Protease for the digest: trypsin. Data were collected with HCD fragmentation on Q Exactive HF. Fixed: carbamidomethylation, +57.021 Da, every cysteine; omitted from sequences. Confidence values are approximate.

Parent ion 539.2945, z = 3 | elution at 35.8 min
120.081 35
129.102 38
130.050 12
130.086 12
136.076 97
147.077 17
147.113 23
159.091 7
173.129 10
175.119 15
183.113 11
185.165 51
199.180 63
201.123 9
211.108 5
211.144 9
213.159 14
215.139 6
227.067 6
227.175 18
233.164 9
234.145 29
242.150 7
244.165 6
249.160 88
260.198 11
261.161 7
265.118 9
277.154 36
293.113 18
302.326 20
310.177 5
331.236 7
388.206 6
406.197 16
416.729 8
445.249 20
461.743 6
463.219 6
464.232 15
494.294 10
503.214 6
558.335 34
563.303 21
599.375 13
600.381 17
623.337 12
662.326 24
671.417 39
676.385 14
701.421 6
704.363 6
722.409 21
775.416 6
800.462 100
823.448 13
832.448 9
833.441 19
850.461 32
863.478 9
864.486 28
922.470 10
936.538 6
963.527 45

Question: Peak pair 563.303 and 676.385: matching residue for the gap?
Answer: They sit 113.082 apart, and that matches leucine or isoleucine (L/I) (residue mass 113.084).

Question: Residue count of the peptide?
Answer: The peptide has 14 residues.

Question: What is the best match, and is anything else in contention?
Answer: EDGKLHLFIVTESK
Estimated probability: 0.99

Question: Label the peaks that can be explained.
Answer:
m/z 120.08: imm. F
m/z 129.10: y1-18
m/z 130.09: y1-17
m/z 147.11: y1
m/z 227.07: b2-18
m/z 234.15: y2
m/z 388.21: b7-18^2
m/z 461.74: b8-18^2
m/z 464.23: y4
m/z 563.30: y5
m/z 662.33: b6-18
m/z 676.39: y6
m/z 775.42: b7-18
m/z 823.45: y7
m/z 922.47: b8-18
m/z 936.54: y8
Further peaks fit a co-eluting peptide: IYEILNGVR, charge 2, m/z 538.81; its peaks: y1 175.12, b2 277.15, b3 406.20, y4 445.25, y5 558.34, y6 671.42, y7 800.46, y8 963.53